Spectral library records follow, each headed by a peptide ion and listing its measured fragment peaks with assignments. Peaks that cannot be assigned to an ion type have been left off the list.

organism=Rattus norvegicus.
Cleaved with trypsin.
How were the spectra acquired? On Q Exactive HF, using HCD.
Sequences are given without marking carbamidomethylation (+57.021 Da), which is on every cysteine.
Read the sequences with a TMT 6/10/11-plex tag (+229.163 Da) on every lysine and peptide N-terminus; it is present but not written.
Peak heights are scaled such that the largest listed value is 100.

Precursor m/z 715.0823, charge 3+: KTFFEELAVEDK
120.081 17 imm F
230.170 100 tag ion
376.276 90 y1
418.277 8 b3^2
491.306 31 y2
556.331 28 b5^2
620.346 64 y3
620.854 89 b6^2
677.396 60 b7^2
709.414 11 precursor-17^3
712.913 71 b8^2
719.413 44 y4
762.444 21 b9^2
790.450 50 y5
884.484 7 b11^2
1032.582 10 y7
1161.635 7 y8
1240.704 10 b6
Assignment confidence: confident